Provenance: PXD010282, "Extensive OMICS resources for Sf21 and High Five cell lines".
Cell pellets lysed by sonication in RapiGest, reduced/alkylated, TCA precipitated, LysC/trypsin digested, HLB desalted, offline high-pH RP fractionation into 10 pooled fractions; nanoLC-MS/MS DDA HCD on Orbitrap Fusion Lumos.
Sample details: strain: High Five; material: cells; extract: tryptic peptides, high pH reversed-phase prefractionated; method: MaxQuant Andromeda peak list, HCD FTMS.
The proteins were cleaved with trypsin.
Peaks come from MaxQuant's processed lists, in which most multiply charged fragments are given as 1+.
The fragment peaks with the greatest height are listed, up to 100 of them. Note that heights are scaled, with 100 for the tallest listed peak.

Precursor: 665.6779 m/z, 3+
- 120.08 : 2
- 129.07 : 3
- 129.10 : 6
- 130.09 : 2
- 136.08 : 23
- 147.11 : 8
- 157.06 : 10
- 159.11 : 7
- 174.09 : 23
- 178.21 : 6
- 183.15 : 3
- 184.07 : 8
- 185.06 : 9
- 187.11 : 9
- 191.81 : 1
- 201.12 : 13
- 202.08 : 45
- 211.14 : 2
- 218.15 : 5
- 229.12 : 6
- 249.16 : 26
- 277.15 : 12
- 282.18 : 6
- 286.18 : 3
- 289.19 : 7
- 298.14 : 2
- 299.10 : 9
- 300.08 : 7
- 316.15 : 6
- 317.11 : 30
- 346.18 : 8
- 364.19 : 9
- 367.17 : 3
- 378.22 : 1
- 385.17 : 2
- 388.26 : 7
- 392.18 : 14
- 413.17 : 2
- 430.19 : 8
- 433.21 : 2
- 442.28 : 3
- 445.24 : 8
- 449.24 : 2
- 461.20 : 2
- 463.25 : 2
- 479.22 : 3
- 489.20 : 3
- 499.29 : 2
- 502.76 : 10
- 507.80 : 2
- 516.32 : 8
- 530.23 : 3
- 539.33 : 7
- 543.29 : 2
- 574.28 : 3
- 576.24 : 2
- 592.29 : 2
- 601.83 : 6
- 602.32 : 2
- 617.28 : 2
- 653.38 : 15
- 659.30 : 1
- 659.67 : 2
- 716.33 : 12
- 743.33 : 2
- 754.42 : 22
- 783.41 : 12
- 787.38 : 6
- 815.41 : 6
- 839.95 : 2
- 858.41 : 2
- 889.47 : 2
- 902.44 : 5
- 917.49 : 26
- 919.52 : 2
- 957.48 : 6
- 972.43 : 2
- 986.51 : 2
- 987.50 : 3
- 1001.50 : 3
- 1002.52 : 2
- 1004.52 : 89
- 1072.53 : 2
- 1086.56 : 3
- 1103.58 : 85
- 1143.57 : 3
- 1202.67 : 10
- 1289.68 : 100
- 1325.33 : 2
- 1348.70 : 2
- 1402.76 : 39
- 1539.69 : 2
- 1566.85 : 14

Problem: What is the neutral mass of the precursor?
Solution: First m/z − 1.00728, then × 3: 1994.012 Da.

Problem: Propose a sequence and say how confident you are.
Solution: NSDIYISVVSYTHQVAAK (0.99)

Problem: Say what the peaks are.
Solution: 129.10 -> y1-H2O, 130.09 -> y1-NH3, 136.08 -> immonium Y, 147.11 -> y1, 159.11 -> int SV-CO, 174.09 -> a2, 184.07 -> b2-H2O, 185.06 -> b2-NH3, 187.11 -> int SV, 201.12 -> y2-NH3, 202.08 -> b2, 218.15 -> y2, 229.12 -> int DI, 249.16 -> int IY-CO, 277.15 -> int IY, 286.18 -> int SVV, 289.19 -> y3, 299.10 -> b3-H2O, 300.08 -> b3-NH3, 316.15 -> int SDI, 317.11 -> b3, 346.18 -> int YIS-H2O, 364.19 -> int YIS, 388.26 -> y4, 392.18 -> int DIY, 430.19 -> b4, 449.24 -> int VVSY, 463.25 -> int YISV, 499.29 -> y5-NH3, 502.76 -> y9++, 516.32 -> y5, 543.29 -> y10-H2O++, 601.83 -> y11++, 653.38 -> y6, 659.67 -> precursor-H2O+++, 754.42 -> y7, 783.41 -> y14++, 839.95 -> y15++, 917.49 -> y8, 986.51 -> y9-H2O, 1004.52 -> y9, 1086.56 -> y10-NH3, 1103.58 -> y10, 1289.68 -> y12, 1402.76 -> y13

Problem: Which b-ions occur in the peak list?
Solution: b2, b3 and b4.

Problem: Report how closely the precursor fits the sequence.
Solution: The calculated m/z equals 665.6776; accordingly, the error equals +0.5 ppm.

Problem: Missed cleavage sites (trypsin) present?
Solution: Count: 0.